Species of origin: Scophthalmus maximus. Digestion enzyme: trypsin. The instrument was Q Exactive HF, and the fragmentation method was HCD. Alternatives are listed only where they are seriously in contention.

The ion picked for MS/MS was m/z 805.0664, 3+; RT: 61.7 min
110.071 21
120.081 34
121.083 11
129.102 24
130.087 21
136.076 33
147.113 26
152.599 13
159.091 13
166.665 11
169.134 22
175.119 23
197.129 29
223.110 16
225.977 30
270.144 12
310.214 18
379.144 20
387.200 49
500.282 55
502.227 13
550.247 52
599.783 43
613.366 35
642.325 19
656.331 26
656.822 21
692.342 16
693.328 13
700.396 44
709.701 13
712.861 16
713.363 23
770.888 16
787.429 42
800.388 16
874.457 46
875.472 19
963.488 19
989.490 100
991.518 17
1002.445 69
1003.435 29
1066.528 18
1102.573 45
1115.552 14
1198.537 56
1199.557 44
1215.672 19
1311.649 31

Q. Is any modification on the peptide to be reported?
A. Negative.

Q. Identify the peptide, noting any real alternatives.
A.
1) SYSFHGPPEPVLLDSSSILPDR (prob. 90%)

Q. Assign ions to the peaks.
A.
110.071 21 imm H
120.081 34 imm F
121.083 11 ?
129.102 24 ?
130.087 21 ?
136.076 33 imm Y
147.113 26 ?
152.599 13 ?
159.091 13 ?
166.665 11 ?
169.134 22 internal-PV-CO
175.119 23 y1
197.129 29 internal-PV
223.110 16 a2
225.977 30 ?
270.144 12 ?
310.214 18 internal-PVL
379.144 20 ?
387.200 49 y3
500.282 55 y4
502.227 13 ?
550.247 52 b10++
599.783 43 b11++
613.366 35 y5
642.325 19 ?
656.331 26 b12++
656.822 21 ?
692.342 16 ?
693.328 13 ?
700.396 44 y6
709.701 13 ?
712.861 16 b13++
713.363 23 b13++ isotope
770.888 16 ?
787.429 42 y7
800.388 16 ?
874.457 46 y8
875.472 19 ?
963.488 19 ?
989.490 100 y9
991.518 17 ?
1002.445 69 b9
1003.435 29 ?
1066.528 18 ?
1102.573 45 y10
1115.552 14 ?
1198.537 56 b11
1199.557 44 ?
1215.672 19 y11
1311.649 31 b12

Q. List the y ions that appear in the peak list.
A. y1, y3, y4, y5, y6, y7, y8, y9, y10 and y11.